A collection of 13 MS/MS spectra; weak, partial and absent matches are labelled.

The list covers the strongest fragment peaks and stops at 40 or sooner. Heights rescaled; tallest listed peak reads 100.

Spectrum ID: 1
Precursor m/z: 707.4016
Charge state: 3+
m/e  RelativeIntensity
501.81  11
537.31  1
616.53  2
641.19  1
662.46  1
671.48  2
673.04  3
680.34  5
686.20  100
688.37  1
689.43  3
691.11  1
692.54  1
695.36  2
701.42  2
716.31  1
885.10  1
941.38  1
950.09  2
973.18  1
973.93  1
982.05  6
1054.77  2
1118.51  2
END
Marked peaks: none made
First choice: no confident match

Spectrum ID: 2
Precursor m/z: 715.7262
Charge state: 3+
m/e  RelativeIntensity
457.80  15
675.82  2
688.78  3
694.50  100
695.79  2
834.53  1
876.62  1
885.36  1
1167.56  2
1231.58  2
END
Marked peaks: none made
First choice: no confident match

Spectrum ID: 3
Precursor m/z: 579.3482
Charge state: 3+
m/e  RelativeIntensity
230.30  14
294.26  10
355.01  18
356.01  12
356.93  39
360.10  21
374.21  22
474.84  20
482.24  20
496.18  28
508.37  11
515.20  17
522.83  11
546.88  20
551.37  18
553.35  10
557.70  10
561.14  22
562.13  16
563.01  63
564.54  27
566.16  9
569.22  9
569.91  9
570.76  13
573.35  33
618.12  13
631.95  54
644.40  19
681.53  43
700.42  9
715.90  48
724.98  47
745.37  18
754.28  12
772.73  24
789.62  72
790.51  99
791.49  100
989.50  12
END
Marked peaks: [(644.40, "y6+"), (745.37, "y7+ +T"), (989.50, "y9+ +PF"), (374.21, "b2++ +[TMT6plex]-K[TMT6plex]C[Carbamidomethyl]"), (546.88, "b5++ +PFT"), (631.95, "b7++ +GL"), (681.53, "b8++ +V"), (724.98, "b9++ +S"), (715.90, "b9-H2O++"), (294.26, "y5++ or b1++"), (573.35, "precursor-H2O+++")]
First choice: [TMT6plex]-K[TMT6plex]C[Carbamidomethyl]PFTGLVSIR
How sure: confident, 99%
Modified residues: a TMT 6/10/11-plex tag on the N-terminus, a TMT 6/10/11-plex tag on K1 and carbamidomethylation on C2

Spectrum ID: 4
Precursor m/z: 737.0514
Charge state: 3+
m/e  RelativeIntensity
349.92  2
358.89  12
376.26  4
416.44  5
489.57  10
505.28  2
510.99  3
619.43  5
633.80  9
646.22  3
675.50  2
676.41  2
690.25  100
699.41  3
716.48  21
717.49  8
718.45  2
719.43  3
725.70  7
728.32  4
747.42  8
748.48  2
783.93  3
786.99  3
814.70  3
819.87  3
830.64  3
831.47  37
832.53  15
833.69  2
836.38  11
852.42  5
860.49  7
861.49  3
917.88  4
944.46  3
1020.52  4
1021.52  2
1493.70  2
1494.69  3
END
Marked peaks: [(376.26, "y1+ +K[TMT6plex]"), (505.28, "y2+ +E"), (716.48, "y4+ +PN"), (358.89, "y4++"), (831.47, "y5+ +D"), (416.44, "y5++"), (944.46, "y6+ +I"), (675.50, "y9++ +C[Carbamidomethyl]MN"), (852.42, "y12++ +LQL"), (747.42, "b4+"), (860.49, "b5+ +L"), (1020.52, "b6+ +C[Carbamidomethyl]"), (633.80, "b8++ +MN"), (690.25, "b9++ +I"), (1493.70, "b10+ +D"), (699.41, "y4-NH3+"), (719.43, "a4+"), (717.49, "y4+ iso1"), (748.48, "b4+ iso1"), (861.49, "b5+ iso1"), (1021.52, "b6+ iso1")]
First choice: [TMT6plex]-EFLQLC[Carbamidomethyl]MNIDPNEK[TMT6plex]
How sure: confident, 99%
Modified residues: a TMT 6/10/11-plex tag on the N-terminus, carbamidomethylation on C6 and a TMT 6/10/11-plex tag on K14
Protein match: Asparagine synthetase [glutamine-hydrolyzing] 1 (ASN1, P49089)
Residues: 427-440
Protein's organism: Saccharomyces cerevisiae

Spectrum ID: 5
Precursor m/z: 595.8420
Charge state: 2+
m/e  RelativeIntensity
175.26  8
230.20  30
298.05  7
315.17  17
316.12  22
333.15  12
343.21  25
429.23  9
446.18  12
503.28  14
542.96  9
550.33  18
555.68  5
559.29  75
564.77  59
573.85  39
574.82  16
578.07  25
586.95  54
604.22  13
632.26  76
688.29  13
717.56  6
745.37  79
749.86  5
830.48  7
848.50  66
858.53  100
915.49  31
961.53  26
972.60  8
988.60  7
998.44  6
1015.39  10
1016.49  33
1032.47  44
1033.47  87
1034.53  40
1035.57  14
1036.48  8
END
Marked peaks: [(175.26, "y1+ +R"), (333.15, "y3+ +GT"), (446.18, "y4+ +I"), (559.29, "y5+ +L"), (688.29, "y6+ +E"), (848.50, "y7+ +C[Carbamidomethyl]"), (343.21, "b1+ +[TMT6plex]-L"), (503.28, "b2+ +C[Carbamidomethyl]"), (632.26, "b3+ +E"), (745.37, "b4+ +L"), (858.53, "b5+ +I"), (915.49, "b6+ +G"), (1016.49, "b7+ +T"), (316.12, "y3-NH3+"), (429.23, "y4-NH3+"), (998.44, "b7-H2O+"), (604.22, "a3+"), (988.60, "a7+"), (315.17, "a1+ or y3-H2O+"), (586.95, "precursor-H2O++")]
First choice: [TMT6plex]-LC[Carbamidomethyl]ELIGTR
How sure: confident, 99%
Modified residues: a TMT 6/10/11-plex tag on the N-terminus and carbamidomethylation on C2
Protein match: Hexokinase-1 (HXK1, P04806)
Residues: 384-391
Protein's organism: Saccharomyces cerevisiae

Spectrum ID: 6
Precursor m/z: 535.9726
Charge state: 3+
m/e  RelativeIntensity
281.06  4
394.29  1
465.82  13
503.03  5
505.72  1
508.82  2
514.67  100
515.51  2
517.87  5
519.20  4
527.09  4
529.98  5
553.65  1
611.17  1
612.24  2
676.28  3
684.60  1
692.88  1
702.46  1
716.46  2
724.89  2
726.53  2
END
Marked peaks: none made
First choice: unidentified

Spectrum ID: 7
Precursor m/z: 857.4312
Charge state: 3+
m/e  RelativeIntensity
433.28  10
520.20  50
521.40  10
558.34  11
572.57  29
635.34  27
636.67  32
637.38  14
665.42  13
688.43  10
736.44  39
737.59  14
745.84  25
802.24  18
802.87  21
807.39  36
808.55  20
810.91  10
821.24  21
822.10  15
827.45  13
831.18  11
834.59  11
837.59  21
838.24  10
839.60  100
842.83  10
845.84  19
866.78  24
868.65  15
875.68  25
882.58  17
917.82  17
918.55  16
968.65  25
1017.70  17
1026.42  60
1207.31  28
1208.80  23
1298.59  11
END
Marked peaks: [(433.28, "y2+ +GK[TMT6plex]"), (520.20, "y3+ +S"), (635.34, "y4+ +D"), (736.44, "y5+ +T"), (807.39, "y6+ +A"), (1298.59, "y10+"), (842.83, "y13++ +QEE"), (688.43, "b2+ +[TMT6plex]-K[TMT6plex]T"), (572.57, "b6++"), (636.67, "b7++ +E"), (665.42, "b8++ +G"), (745.84, "b9++ +C[Carbamidomethyl]"), (802.87, "b10++ +N"), (882.58, "b11++ +C[Carbamidomethyl]"), (917.82, "b12++ +A"), (968.65, "b13++ +T"), (1026.42, "b14++ +D"), (521.40, "y3+ iso1"), (737.59, "y5+ iso1"), (808.55, "y6+ iso1")]
First choice: [TMT6plex]-K[TMT6plex]TPTQEEGC[Carbamidomethyl]NC[Carbamidomethyl]ATDSGK[TMT6plex]
How sure: confident, 99%
Modified residues: a TMT 6/10/11-plex tag on the N-terminus, a TMT 6/10/11-plex tag on K1, carbamidomethylation on C9, carbamidomethylation on C11 and a TMT 6/10/11-plex tag on K17
Protein match: Copper transport protein CTR1 (CTR1, P49573)
Residues: 355-371
Protein's organism: Saccharomyces cerevisiae

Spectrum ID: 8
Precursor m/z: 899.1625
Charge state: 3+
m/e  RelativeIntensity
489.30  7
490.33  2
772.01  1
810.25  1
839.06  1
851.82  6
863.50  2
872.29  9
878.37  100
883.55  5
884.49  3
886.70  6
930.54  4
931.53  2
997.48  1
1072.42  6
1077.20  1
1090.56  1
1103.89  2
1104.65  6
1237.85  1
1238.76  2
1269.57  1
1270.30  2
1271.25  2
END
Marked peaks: none made
First choice: unassigned

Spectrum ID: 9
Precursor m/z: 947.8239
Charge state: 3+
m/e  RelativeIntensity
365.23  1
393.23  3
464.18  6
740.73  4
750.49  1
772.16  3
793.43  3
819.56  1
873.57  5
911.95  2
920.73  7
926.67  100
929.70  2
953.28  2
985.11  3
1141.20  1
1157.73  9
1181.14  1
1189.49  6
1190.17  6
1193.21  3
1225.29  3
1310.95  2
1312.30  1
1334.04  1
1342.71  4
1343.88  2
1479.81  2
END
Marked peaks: none made
First choice: not identified

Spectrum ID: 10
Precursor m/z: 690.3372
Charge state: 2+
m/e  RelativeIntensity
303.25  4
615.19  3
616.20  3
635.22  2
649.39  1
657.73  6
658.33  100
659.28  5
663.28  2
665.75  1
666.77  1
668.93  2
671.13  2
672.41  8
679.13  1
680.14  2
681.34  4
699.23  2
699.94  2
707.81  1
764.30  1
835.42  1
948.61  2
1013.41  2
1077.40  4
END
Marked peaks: none made
First choice: no reliable match

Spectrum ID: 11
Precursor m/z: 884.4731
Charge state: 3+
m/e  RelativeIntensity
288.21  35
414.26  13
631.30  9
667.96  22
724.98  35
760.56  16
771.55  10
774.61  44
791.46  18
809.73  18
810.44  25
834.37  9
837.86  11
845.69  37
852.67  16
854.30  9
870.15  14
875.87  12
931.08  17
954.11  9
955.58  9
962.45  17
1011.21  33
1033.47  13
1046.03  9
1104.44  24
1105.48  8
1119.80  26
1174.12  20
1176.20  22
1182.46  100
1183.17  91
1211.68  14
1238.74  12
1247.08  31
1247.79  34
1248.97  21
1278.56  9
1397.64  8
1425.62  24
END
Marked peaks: [(288.21, "y2+ +LR"), (631.30, "y5+ +PMD"), (962.45, "y8+ +GC[Carbamidomethyl]N"), (1033.47, "y9+ +A"), (1104.44, "y10+ +A"), (837.86, "y13++ +K[TMT6plex]NV"), (931.08, "y15++ +SV"), (1046.03, "y17++ +TE"), (1119.80, "y18++ +F"), (1176.20, "y19++ +I"), (414.26, "b2+ +[TMT6plex]-AI"), (791.46, "b5+ +FTE"), (667.96, "b8++ +SVK[TMT6plex]"), (724.98, "b9++ +N"), (774.61, "b10++ +V"), (810.44, "b11++ +A"), (845.69, "b12++ +A"), (954.11, "b14++ +GC[Carbamidomethyl]"), (1011.21, "b15++ +N"), (1182.46, "b18++ +PMD"), (1105.48, "y10+ iso1")]
First choice: [TMT6plex]-AIFTESVK[TMT6plex]NVAAGC[Carbamidomethyl]NPMDLR
How sure: confident, 99%
Modified residues: a TMT 6/10/11-plex tag on the N-terminus, a TMT 6/10/11-plex tag on K8 and carbamidomethylation on C14
Protein match: Heat shock protein 60, mitochondrial (HSP60, P19882)
Residues: 119-138
Protein's organism: Saccharomyces cerevisiae

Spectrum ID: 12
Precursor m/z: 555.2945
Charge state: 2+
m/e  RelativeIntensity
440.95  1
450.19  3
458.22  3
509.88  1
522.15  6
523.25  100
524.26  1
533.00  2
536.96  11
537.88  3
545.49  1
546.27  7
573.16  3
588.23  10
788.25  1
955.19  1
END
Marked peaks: none made
First choice: no confident match

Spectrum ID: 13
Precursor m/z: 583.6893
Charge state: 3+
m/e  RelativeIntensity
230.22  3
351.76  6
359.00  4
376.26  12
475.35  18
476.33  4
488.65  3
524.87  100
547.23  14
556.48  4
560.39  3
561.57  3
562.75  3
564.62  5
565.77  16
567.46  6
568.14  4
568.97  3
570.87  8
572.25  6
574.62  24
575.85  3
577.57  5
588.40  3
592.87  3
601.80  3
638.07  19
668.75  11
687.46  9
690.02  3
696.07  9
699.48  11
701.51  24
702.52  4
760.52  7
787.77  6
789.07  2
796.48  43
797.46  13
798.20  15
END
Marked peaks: [(376.26, "y1+ +K[TMT6plex]"), (475.35, "y2+ +V"), (588.40, "y3+ +I"), (701.51, "y4+ +I"), (696.07, "y8++"), (524.87, "b5++"), (638.07, "b7++ +II"), (699.48, "b2-NH3+"), (476.33, "y2+ iso1"), (702.52, "y4+ iso1")]
First choice: [TMT6plex]-EK[TMT6plex]GC[Carbamidomethyl]DIIVK[TMT6plex]
How sure: confident, 99%
Modified residues: a TMT 6/10/11-plex tag on the N-terminus, a TMT 6/10/11-plex tag on K2, carbamidomethylation on C4 and a TMT 6/10/11-plex tag on K9

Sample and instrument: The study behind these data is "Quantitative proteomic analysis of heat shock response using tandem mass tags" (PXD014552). The sample under study is from Saccharomyces cerevisiae. MS2 resolution: low (0.5 m/z tolerance).